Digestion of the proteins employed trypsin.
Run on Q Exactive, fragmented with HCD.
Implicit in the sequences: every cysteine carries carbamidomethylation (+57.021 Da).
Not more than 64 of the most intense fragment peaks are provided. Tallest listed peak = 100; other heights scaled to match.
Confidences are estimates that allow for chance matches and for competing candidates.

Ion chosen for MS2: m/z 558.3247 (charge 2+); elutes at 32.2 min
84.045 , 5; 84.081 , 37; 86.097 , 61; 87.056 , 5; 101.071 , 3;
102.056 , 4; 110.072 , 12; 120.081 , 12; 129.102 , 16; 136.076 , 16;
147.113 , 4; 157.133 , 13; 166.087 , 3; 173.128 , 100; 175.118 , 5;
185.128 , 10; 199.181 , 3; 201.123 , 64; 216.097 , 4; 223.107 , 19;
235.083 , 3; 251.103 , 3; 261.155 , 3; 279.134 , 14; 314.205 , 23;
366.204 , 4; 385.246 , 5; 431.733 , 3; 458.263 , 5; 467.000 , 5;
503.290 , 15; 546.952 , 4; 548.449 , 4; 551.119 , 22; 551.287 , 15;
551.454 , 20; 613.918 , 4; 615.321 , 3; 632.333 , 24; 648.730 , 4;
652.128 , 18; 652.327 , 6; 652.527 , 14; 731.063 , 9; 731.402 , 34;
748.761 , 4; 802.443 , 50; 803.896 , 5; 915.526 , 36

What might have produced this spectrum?
SILAVEK[+114.0429]NK [high, 98%]

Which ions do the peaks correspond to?
immonium E-H2O: 84.045
immonium K-NH3: 84.081
immonium L/I: 86.097
immonium N: 87.056
immonium E: 102.056
y1-H2O: 129.102
y1: 147.113
int LA-CO: 157.133
a2: 173.128
int LA: 185.128
b2: 201.123
y2: 261.155
b3: 314.205
y5++: 366.204
b4: 385.246
y7++: 458.263
y3: 503.290
y4: 632.333
y5: 731.402
y6: 802.443
y7: 915.526

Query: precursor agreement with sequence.
Using the theoretical m/z of 558.3246, one obtains an error of +0.2 ppm.

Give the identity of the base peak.
That's a2 at m/z 173.128, in other words the first 2 residues (SI), charge 1+, minus CO.

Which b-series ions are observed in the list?
b2, b3 and b4.

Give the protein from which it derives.
WD repeat- and FYVE domain-containing protein 4 (Wdfy4, E9Q2M9), residues 2885 to 2893.